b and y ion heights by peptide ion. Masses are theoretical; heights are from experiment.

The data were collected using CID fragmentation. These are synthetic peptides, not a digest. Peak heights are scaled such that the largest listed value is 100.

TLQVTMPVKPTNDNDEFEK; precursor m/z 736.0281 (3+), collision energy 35
1) 212.116[1] <y3(2+)>
2) 215.139[1] <b2>
3) 276.155[1] <y2>
4) 334.150[1] <y5(2+)>
5) 343.198[7] <b3>
6) 391.172[1] <y6(2+)>
7) 423.224[1] <y3>
8) 442.266[7] <b4>
9) 499.789[1] <b9(2+)>
10) 505.707[1] <y8(2+)>
11) 543.314[5] <b5>
12) 548.315[1] <b10(2+)>
13) 552.266[1] <y4>
14) 556.231[1] <y9(2+)>
15) 604.757[4] <y10(2+)>
16) 667.293[1] <y5>
17) 668.804[6] <y11(2+)>
18) 674.354[12] <b6>
19) 713.374[1] <b13(2+)>
20) 718.339[4] <y12(2+)>
21) 766.865[100] <y13(2+)>
22) 770.395[1] <b14(2+)>
23) 771.407[1] <b7>
24) 781.336[2] <y6>
25) 827.909[1] <b15(2+)>
26) 832.385[41] <y14(2+)>
27) 870.475[1] <b8>
28) 882.909[87] <y15(2+)>
29) 892.430[1] <b16(2+)>
30) 896.363[1] <y7>
31) 932.443[62] <y16(2+)>
32) 965.964[1] <b17(2+)>
33) 996.473[53] <y17(2+)>
34) 998.570[2] <b9>
35) 1010.406[1] <y8>
36) 1030.486[1] <b18(2+)>
37) 1053.015[1] <y18(2+)>
38) 1095.623[1] <b10>
39) 1111.454[1] <y9>
40) 1196.671[1] <b11>
41) 1208.507[4] <y10>
42) 1310.714[1] <b12>
43) 1336.602[1] <y11>
44) 1532.723[1] <y13>
45) 1663.763[1] <y14>

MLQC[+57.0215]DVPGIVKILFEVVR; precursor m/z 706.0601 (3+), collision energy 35
1) 245.132[12] <b2>
2) 251.653[4] <y4(2+)>
3) 274.187[4] <y2>
4) 325.187[5] <y5(2+)>
5) 373.190[17] <b3>
6) 373.256[17] <y3>
7) 438.271[4] <y7(2+)>
8) 502.298[21] <y4>
9) 502.319[21] <y8(2+)>
10) 533.221[11] <b4>
11) 608.395[9] <y10(2+)>
12) 621.323[100] <b11(2+)>
13) 648.248[20] <b5>
14) 649.367[65] <y5>
15) 685.432[86] <y12(2+)>
16) 734.966[25] <y13(2+)>
17) 747.316[11] <b6>
18) 762.451[21] <y6>
19) 792.480[32] <y14(2+)>
20) 807.941[6] <b14(2+)>
21) 844.369[3] <b7>
22) 872.462[96] <b15(2+)>
23) 872.495[96] <y15(2+)>
24) 875.535[17] <y7>
25) 901.391[5] <b8>
26) 921.996[5] <b16(2+)>
27) 936.524[68] <y16(2+)>
28) 993.066[17] <y17(2+)>
29) 1003.630[5] <y8>
30) 1014.475[2] <b9>
31) 1102.698[10] <y9>
32) 1113.543[3] <b10>
33) 1215.782[1] <y10>
34) 1272.804[3] <y11>
35) 1369.857[1] <y12>

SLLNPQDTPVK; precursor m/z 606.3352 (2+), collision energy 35
1) 201.123[16] <b2>
2) 246.181[1] <y2>
3) 280.158[1] <y5(2+)>
4) 314.207[16] <b3>
5) 343.234[17] <y3>
6) 344.187[3] <y6(2+)>
7) 392.714[10] <y7(2+)>
8) 428.250[29] <b4>
9) 444.282[16] <y4>
10) 449.735[6] <y8(2+)>
11) 506.277[49] <y9(2+)>
12) 525.303[1] <b5>
13) 559.309[4] <y5>
14) 562.819[3] <y10(2+)>
15) 653.362[2] <b6>
16) 687.367[2] <y6>
17) 768.389[11] <b7>
18) 784.420[100] <y7>
19) 869.436[11] <b8>
20) 898.463[65] <y8>
21) 966.489[1] <b9>
22) 1011.547[25] <y9>
23) 1065.557[8] <b10>

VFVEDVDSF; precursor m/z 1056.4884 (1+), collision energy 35
1) 346.213[7] <b3>
2) 368.145[2] <y3>
3) 467.214[1] <y4>
4) 475.255[10] <b4>
5) 582.241[8] <y5>
6) 590.282[65] <b5>
7) 689.350[100] <b6>
8) 711.283[19] <y6>
9) 804.377[91] <b7>
10) 810.352[21] <y7>
11) 891.409[98] <b8>
12) 957.420[2] <y8>

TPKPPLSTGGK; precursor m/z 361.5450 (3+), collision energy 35
1) 131.081[1] <y3(2+)>
2) 147.113[2] <y1>
3) 181.605[4] <y4(2+)>
4) 199.108[4] <b2>
5) 204.134[3] <y2>
6) 212.631[1] <b4(2+)>
7) 225.121[9] <y5(2+)>
8) 261.156[86] <y3>
9) 261.158[86] <b5(2+)>
10) 281.663[3] <y6(2+)>
11) 317.700[40] <b6(2+)>
12) 327.203[3] <b3>
13) 330.190[2] <y7(2+)>
14) 361.216[1] <b7(2+)>
15) 362.203[1] <y4>
16) 378.716[4] <y8(2+)>
17) 411.740[2] <b8(2+)>
18) 424.255[8] <b4>
19) 440.250[1] <b9(2+)>
20) 442.764[18] <y9(2+)>
21) 449.235[100] <y5>
22) 468.761[2] <b10(2+)>
23) 491.290[33] <y10(2+)>
24) 521.308[3] <b5>
25) 562.320[5] <y6>
26) 634.392[8] <b6>
27) 659.372[1] <y7>
28) 721.424[2] <b7>
29) 756.425[4] <y8>

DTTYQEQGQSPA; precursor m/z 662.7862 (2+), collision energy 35
1) 187.108[8] <y2>
2) 217.082[1] <b2>
3) 274.140[44] <y3>
4) 318.130[3] <b3>
5) 402.198[2] <y4>
6) 459.220[36] <y5>
7) 481.193[17] <b4>
8) 587.278[47] <y6>
9) 609.251[100] <b5>
10) 716.321[66] <y7>
11) 738.294[42] <b6>
12) 844.380[37] <y8>
13) 866.353[61] <b7>
14) 923.374[6] <b8>
15) 1007.443[12] <y9>
16) 1051.433[87] <b9>
17) 1108.491[4] <y10>
18) 1138.465[83] <b10>

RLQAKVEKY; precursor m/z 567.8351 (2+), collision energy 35
1) 182.081[1] <y1>
2) 235.148[1] <b4(2+)>
3) 270.192[1] <b2>
4) 299.195[1] <b5(2+)>
5) 310.176[6] <y2>
6) 333.695[1] <y5(2+)>
7) 348.729[1] <b6(2+)>
8) 369.213[1] <y6(2+)>
9) 398.251[2] <b3>
10) 413.251[3] <b7(2+)>
11) 433.243[1] <y7(2+)>
12) 439.219[3] <y3>
13) 469.288[4] <b4>
14) 477.298[100] <b8(2+)>
15) 489.785[1] <y8(2+)>
16) 538.287[4] <y4>
17) 597.383[8] <b5>
18) 666.382[1] <y5>
19) 696.452[13] <b6>
20) 737.419[1] <y6>
21) 825.494[26] <b7>
22) 865.478[1] <y7>
23) 953.589[1] <b8>
24) 978.562[1] <y8>

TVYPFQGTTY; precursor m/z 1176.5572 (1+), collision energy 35
1) 364.187[1] <b3>
2) 384.177[1] <y3>
3) 441.198[1] <y4>
4) 461.239[1] <b4>
5) 569.257[8] <y5>
6) 608.308[1] <b5>
7) 716.325[2] <y6>
8) 736.366[9] <b6>
9) 793.388[4] <b7>
10) 813.378[100] <y7>
11) 894.436[9] <b8>
12) 976.441[69] <y8>
13) 995.483[14] <b9>
14) 1075.510[1] <y9>

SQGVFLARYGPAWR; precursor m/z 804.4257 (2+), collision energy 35
1) 273.119[30] <b3>
2) 361.198[16] <y2>
3) 372.188[21] <b4>
4) 430.243[13] <b8(2+)>
5) 432.235[11] <y3>
6) 453.241[5] <y7(2+)>
7) 519.256[14] <b5>
8) 529.288[43] <y4>
9) 540.285[12] <b10(2+)>
10) 545.301[19] <y9(2+)>
11) 586.310[65] <y5>
12) 624.330[9] <b12(2+)>
13) 632.340[28] <b6>
14) 668.370[40] <y11(2+)>
15) 696.880[18] <y12(2+)>
16) 703.377[38] <b7>
17) 717.370[19] <b13(2+)>
18) 749.373[100] <y6>
19) 859.478[47] <b8>
20) 905.474[21] <y7>
21) 976.511[11] <y8>
22) 1022.542[35] <b9>
23) 1079.563[45] <b10>
24) 1089.595[14] <y9>
25) 1176.616[26] <b11>
26) 1236.664[9] <y10>
27) 1247.653[39] <b12>
28) 1335.732[8] <y11>
29) 1392.754[3] <y12>
30) 1433.732[80] <b13>

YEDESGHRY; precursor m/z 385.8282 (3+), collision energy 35
1) 169.595[1] <y2(2+)>
2) 182.081[1] <y1>
3) 238.124[1] <y3(2+)>
4) 266.635[1] <y4(2+)>
5) 293.113[15] <b2>
6) 310.151[11] <y5(2+)>
7) 338.182[3] <y2>
8) 374.672[28] <y6(2+)>
9) 408.140[2] <b3>
10) 409.651[1] <b7(2+)>
11) 432.186[100] <y7(2+)>
12) 475.241[2] <y3>
13) 487.702[24] <b8(2+)>
14) 496.707[40] <y8(2+)>
15) 532.263[2] <y4>
16) 537.183[1] <b4>
17) 619.295[2] <y5>
18) 624.215[1] <b5>
19) 748.337[1] <y6>
20) 863.364[1] <y7>

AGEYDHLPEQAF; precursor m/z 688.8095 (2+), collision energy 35
1) 237.123[5] <y2>
2) 258.108[2] <b3>
3) 337.132[1] <b6(2+)>
4) 365.182[2] <y3>
5) 421.172[2] <b4>
6) 421.214[2] <y7(2+)>
7) 442.201[1] <b8(2+)>
8) 494.225[1] <y4>
9) 536.199[5] <b5>
10) 560.259[2] <y9(2+)>
11) 570.751[32] <b10(2+)>
12) 591.277[17] <y5>
13) 606.270[100] <b11(2+)>
14) 653.291[5] <y11(2+)>
15) 673.258[4] <b6>
16) 704.361[2] <y6>
17) 786.342[16] <b7>
18) 841.420[5] <y7>
19) 883.394[3] <b8>
20) 956.447[3] <y8>
21) 1012.437[7] <b9>
22) 1119.510[1] <y9>
23) 1140.496[15] <b10>
24) 1211.533[2] <b11>
25) 1248.553[1] <y10>
26) 1305.575[1] <y11>

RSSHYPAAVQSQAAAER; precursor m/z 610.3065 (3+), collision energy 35
1) 175.119[1] <y1>
2) 234.619[1] <b4(2+)>
3) 244.140[1] <b2>
4) 259.140[1] <y5(2+)>
5) 304.162[6] <y2>
6) 316.151[9] <b5(2+)>
7) 323.169[1] <y6(2+)>
8) 331.172[1] <b3>
9) 364.677[5] <b6(2+)>
10) 366.685[1] <y7(2+)>
11) 375.199[18] <y3>
12) 400.196[38] <b7(2+)>
13) 430.715[4] <y8(2+)>
14) 435.714[100] <b8(2+)>
15) 446.236[24] <y4>
16) 468.231[23] <b4>
17) 480.249[3] <y9(2+)>
18) 485.249[50] <b9(2+)>
19) 515.767[1] <y10(2+)>
20) 517.273[34] <y5>
21) 549.278[84] <b10(2+)>
22) 551.286[1] <y11(2+)>
23) 592.794[27] <b11(2+)>
24) 599.812[53] <y12(2+)>
25) 631.295[62] <b5>
26) 645.331[24] <y6>
27) 656.823[17] <b12(2+)>
28) 681.344[13] <y13(2+)>
29) 692.342[20] <b13(2+)>
30) 727.860[29] <b14(2+)>
31) 728.347[29] <b6>
32) 732.363[71] <y7>
33) 763.379[11] <b15(2+)>
34) 799.385[6] <b7>
35) 827.900[14] <b16(2+)>
36) 836.906[1] <y16(2+)>
37) 860.422[52] <y8>
38) 870.422[17] <b8>
39) 959.490[15] <y9>
40) 969.490[18] <b9>
41) 1030.528[8] <y10>
42) 1097.549[4] <b10>
43) 1101.565[3] <y11>
44) 1184.581[1] <b11>
45) 1198.617[4] <y12>
46) 1361.681[1] <y13>

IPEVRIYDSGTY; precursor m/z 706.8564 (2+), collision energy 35
1) 211.144[1] <b2>
2) 283.129[8] <y2>
3) 340.150[6] <y3>
4) 340.187[6] <b3>
5) 427.182[4] <y4>
6) 436.255[1] <b7(2+)>
7) 439.255[3] <b4>
8) 493.769[6] <b8(2+)>
9) 537.267[9] <y9(2+)>
10) 537.285[9] <b9(2+)>
11) 542.209[11] <y5>
12) 565.796[6] <b10(2+)>
13) 595.356[19] <b5>
14) 601.788[2] <y10(2+)>
15) 616.320[24] <b11(2+)>
16) 650.314[100] <y11(2+)>
17) 708.440[1] <b6>
18) 818.357[4] <y7>
19) 871.504[25] <b7>
20) 974.458[10] <y8>
21) 986.531[26] <b8>
22) 1073.526[18] <y9>
23) 1073.563[18] <b9>
24) 1130.584[15] <b10>
25) 1202.569[12] <y10>
26) 1231.632[8] <b11>
27) 1299.622[8] <y11>

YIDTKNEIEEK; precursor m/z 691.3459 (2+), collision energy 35
1) 276.155[19] <y2>
2) 277.155[16] <b2>
3) 311.166[1] <b5(2+)>
4) 368.187[1] <b6(2+)>
5) 381.187[1] <y6(2+)>
6) 392.182[18] <b3>
7) 405.198[8] <y3>
8) 432.709[1] <b7(2+)>
9) 445.235[4] <y7(2+)>
10) 489.251[1] <b8(2+)>
11) 493.229[12] <b4>
12) 495.759[31] <y8(2+)>
13) 518.282[21] <y4>
14) 553.272[85] <y9(2+)>
15) 553.772[85] <b9(2+)>
16) 609.814[23] <y10(2+)>
17) 621.324[6] <b5>
18) 647.325[9] <y5>
19) 735.367[4] <b6>
20) 761.368[60] <y6>
21) 864.410[13] <b7>
22) 889.463[25] <y7>
23) 977.494[16] <b8>
24) 990.510[52] <y8>
25) 1105.537[100] <y9>
26) 1106.536[82] <b9>
27) 1218.621[4] <y10>
28) 1235.579[13] <b10>